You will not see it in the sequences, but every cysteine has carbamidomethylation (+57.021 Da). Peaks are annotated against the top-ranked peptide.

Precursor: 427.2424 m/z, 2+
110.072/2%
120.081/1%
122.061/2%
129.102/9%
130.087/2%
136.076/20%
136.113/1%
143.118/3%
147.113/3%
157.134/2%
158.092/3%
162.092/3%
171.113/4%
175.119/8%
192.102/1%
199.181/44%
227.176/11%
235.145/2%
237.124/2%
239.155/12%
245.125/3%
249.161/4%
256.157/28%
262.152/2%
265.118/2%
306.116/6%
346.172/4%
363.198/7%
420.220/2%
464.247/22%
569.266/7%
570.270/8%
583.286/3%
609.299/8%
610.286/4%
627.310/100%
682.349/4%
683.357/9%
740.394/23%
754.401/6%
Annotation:
175.119 → y1+ +R
262.152 → y2+ +S
363.198 → y3+ +T
464.247 → y4+ +T
627.310 → y5+ +Y
740.394 → y6+ +L
227.176 → b2+ +LL
158.092 → y1-NH3+
245.125 → y2-NH3+
346.172 → y3-NH3+
609.299 → y5-H2O+
610.286 → y5-NH3+
199.181 → a2+
237.124 → YT-CO internal
265.118 → YT internal
136.076 → imm(Y)
Likeliest peptide: LLYTTSR (firm)
Matched intensity: 68% | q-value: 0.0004 | Species: Saccharomyces cerevisiae | Stretches of unproven order: none

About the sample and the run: The sample under study is from Saccharomyces cerevisiae. The sample: material: mitochondria. For digestion, trypsin was used. Mass spectrometer: Orbitrap Exploris 480.